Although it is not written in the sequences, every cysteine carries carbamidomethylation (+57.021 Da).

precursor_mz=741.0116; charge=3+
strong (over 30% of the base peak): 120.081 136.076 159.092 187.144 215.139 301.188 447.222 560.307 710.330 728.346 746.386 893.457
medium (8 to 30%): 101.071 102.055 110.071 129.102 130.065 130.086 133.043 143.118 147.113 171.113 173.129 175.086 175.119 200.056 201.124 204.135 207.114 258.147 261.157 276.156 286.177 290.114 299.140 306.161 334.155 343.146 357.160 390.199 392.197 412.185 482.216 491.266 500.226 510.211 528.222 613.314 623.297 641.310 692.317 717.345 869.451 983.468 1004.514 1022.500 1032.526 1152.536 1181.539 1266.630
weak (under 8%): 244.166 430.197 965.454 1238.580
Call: EGFGHLSPTGN(deam)TEFWLGNEK 95%
Chemical formula: C100H141N25O33; Theoretical neutral mass: 2220.0124 Da; Error: +0.3 ppm; Explained intensity: 59%; Cleavages seen: 12 of 19; Source protein: Fibrinogen gamma chain (FGG, A0A6J2DFB1); Species: Zalophus californianus
Identified fragments:
102.055,a1
110.071,imm. H
120.081,imm. F
129.102,y1-H2O
130.086,y1-NH3
143.118,internal-LG-CO
147.113,y1
159.092,imm. W
171.113,internal-LG
173.129,internal-LS-CO
201.124,internal-LS
258.147,y2-H2O
276.156,y2
306.161,internal-FW-CO
334.155,internal-FW
390.199,y3
430.197,y4-NH3
447.222,y4
500.226,a5
510.211,b5-H2O
528.222,b5
560.307,y5
613.314,a6
623.297,b6-H2O
641.310,b6
710.330,b7-H2O
728.346,b7
746.386,y6
893.457,y7
965.454,b10-H2O
983.468,b10
1022.500,y8
1181.539,b12-H2O
1238.580,y10

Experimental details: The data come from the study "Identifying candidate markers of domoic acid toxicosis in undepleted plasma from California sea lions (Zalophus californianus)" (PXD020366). The sample was prepared from Zalophus californianus. Conditions of this sample: material: plasma, undepleted. Proteolysis was carried out with trypsin. Which instrument? Orbitrap Fusion Lumos.